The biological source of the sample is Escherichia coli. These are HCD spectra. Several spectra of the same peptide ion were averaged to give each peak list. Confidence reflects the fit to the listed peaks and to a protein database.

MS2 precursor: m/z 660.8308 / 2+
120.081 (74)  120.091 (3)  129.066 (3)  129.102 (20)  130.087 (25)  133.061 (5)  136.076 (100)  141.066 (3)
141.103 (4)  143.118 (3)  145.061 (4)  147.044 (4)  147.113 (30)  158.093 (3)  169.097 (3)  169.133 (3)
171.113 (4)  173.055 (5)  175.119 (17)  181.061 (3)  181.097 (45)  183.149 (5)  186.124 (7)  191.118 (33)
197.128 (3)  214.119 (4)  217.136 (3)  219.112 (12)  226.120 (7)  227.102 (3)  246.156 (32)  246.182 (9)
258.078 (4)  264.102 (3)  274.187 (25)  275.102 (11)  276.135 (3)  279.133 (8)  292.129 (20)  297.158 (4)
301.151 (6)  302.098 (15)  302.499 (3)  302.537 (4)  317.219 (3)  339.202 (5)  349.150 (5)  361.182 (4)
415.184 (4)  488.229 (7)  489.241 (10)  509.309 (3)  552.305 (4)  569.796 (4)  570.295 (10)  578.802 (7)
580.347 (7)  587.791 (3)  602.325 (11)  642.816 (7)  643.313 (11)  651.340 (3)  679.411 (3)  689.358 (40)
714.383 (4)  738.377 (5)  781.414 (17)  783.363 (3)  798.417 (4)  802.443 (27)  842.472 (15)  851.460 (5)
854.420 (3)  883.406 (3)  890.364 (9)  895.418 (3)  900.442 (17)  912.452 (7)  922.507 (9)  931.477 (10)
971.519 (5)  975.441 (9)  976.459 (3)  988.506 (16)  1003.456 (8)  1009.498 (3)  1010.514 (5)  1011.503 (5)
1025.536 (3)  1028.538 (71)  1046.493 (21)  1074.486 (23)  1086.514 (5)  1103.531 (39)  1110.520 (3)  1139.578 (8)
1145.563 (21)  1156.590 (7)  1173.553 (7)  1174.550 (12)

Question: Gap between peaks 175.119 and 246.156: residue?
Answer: The gap amounts to 71.037; the matching residue is alanine (A) at residue mass 71.037.

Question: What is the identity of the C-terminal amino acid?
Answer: Arginine, written R.

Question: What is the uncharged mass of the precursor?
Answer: 1319.647 Da, where the mass equals 2 times (m/z − 1.00728).

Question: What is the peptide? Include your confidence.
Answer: FANGELSLQDAR
How sure: almost certain
Other contenders: -

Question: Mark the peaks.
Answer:
175.119  y1
246.156  y2
361.182  y3
489.241  y4
602.325  y5
689.358  y6
802.443  y7
931.477  y8
988.506  y9
219.112  b2
158.093  y1-NH3
191.118  a2
120.081  imm F